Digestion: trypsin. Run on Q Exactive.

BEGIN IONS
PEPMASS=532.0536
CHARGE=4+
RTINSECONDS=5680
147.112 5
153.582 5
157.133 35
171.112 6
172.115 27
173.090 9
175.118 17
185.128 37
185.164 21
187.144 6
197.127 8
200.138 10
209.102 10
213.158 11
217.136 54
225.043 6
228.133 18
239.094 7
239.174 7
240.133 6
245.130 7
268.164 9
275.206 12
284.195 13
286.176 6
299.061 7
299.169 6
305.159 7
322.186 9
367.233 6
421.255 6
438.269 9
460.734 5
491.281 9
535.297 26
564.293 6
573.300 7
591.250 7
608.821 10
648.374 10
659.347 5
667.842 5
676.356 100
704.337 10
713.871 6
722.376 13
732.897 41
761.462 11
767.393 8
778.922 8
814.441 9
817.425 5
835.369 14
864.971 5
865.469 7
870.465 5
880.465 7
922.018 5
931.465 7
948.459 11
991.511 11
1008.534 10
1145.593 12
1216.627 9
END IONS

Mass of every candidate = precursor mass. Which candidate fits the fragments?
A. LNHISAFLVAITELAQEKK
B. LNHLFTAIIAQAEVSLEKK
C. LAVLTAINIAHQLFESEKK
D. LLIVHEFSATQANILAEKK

Result: C, LAVLTAINIAHQLFESEKK.

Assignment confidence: near certain
Identified fragments: 147.112 -> y1; 157.133 -> a2; 185.128 -> b2; 268.164 -> internal LTA-18; 275.206 -> y2; 284.195 -> b3; 286.176 -> internal LTA; 299.169 -> internal AIN; 491.281 -> y4; 564.293 -> y9-18^2; 573.300 -> y9^2; 608.821 -> y10^2; 713.871 -> y12-17^2; 722.376 -> y12^2; 767.393 -> y6; 778.922 -> y13^2; 814.441 -> y14^2; 864.971 -> y15^2; 865.469 -> y15^2 iso1; 880.465 -> y7; 991.511 -> y8-17; 1008.534 -> y8; 1145.593 -> y9; 1216.627 -> y10
Apparently also in the isolation window: MLGFRDDLLNVFR (3+, m/z 532.61): 175.118 -> y1; 245.130 -> b2; 322.186 -> y2; 421.255 -> y3; 535.297 -> y4; 761.462 -> y6; 835.369 -> b7; 948.459 -> b8